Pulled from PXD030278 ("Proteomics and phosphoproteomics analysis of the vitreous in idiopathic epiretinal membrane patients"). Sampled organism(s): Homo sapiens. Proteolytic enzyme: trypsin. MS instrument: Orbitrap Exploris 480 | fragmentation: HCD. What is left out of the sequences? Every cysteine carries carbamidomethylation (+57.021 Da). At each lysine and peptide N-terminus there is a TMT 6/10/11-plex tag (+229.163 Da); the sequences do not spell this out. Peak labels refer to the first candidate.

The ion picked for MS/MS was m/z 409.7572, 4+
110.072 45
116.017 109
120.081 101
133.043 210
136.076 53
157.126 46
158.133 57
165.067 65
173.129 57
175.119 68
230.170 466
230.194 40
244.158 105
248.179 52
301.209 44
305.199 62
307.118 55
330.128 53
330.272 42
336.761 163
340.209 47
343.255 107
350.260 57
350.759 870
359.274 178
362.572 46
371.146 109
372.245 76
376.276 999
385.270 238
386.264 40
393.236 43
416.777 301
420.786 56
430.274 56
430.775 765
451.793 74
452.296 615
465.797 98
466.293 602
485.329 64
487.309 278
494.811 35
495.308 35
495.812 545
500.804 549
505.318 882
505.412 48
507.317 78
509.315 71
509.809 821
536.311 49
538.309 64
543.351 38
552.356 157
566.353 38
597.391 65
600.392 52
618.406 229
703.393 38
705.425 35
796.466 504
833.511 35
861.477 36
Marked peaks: y1 376.276 | y2 505.318 | b2++ 350.759 | b5++ 509.809 | b3++ 430.775 | b4++ 466.293 | b5-H2O++ 500.804 | tag ion 230.170 | y2-H2O 487.309 | y3 618.406 | immonium C(cam) 133.043 | b1 343.255 | y3-H2O 600.392 | b6++ 566.353
Potential peptides: {"LKCASLQ(deam)K": "99%"}
Modified residues: deamidation on Q7
Elemental formula: C64[13C]12H133N14[15N]3O19S
Calculated mass: 1634.9998 Da
Precursor error: -0.1 ppm
Organism: Homo sapiens
Residues whose order the peaks leave open: none